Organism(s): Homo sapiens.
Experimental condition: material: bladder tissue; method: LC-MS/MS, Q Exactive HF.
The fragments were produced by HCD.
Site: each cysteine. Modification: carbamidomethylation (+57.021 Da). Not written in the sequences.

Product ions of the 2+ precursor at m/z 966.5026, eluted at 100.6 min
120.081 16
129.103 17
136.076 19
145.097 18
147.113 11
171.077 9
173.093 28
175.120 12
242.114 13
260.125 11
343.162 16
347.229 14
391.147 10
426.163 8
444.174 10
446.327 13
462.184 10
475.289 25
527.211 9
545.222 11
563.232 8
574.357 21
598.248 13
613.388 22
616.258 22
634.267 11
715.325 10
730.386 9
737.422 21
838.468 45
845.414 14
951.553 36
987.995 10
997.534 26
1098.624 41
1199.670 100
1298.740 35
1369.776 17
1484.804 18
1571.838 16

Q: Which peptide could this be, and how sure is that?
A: TASTSDAVTFITYVQSLK, probability 0.99

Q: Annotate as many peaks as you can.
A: 120.081 immonium F | 129.103 y1-H2O | 136.076 immonium Y | 145.097 a2 | 147.113 y1 | 173.093 b2 | 242.114 b3-H2O | 260.125 b3 | 343.162 b4-H2O | 347.229 y3 | 391.147 internal-STSD | 475.289 y4 | 545.222 b6-H2O | 563.232 b6 | 574.357 y5 | 616.258 b7-H2O | 634.267 b7 | 715.325 b8-H2O | 737.422 y6 | 838.468 y7 | 951.553 y8 | 1098.624 y9 | 1199.670 y10 | 1298.740 y11 | 1369.776 y12 | 1484.804 y13 | 1571.838 y14